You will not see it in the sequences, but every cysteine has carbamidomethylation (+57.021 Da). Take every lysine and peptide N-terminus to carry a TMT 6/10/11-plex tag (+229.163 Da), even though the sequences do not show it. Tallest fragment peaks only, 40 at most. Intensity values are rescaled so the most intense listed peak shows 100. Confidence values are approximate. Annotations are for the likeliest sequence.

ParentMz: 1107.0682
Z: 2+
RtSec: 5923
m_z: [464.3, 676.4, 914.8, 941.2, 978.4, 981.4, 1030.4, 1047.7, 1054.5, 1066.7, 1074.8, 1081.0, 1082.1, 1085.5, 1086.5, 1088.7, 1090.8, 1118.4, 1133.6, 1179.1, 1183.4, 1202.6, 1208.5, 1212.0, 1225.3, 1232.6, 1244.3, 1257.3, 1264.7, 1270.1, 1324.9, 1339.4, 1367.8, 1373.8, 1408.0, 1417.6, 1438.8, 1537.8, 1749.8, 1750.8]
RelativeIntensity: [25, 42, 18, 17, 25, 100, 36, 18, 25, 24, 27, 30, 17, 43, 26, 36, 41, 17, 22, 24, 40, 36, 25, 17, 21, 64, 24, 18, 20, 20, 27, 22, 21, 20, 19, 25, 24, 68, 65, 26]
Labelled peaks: y8 981.4, y10 1183.4, y12 1367.8, y13 1438.8, y14 1537.8, y16 1749.8, b2 464.3, b4 676.4, b8 1030.4, b10 1232.6, y16 M+1 1750.8
Potential peptides:
#1 AYPDVAALSDGYWVVSN(+0.98)R (0.80)

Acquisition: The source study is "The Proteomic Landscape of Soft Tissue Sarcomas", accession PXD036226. Organism of origin: Homo sapiens. Sample conditions: material: formalin-fixed paraffin-embedded tumour tissue; clinical group: soft tissue sarcoma; mixed: 10 sarcoma patient samples plus pooled reference; fraction: high-pH fraction 04. The protease here was trypsin. Fragmentation by CID; spectra measured on Orbitrap Fusion Lumos. Fragment masses are of low resolution, good to about 0.5 m/z.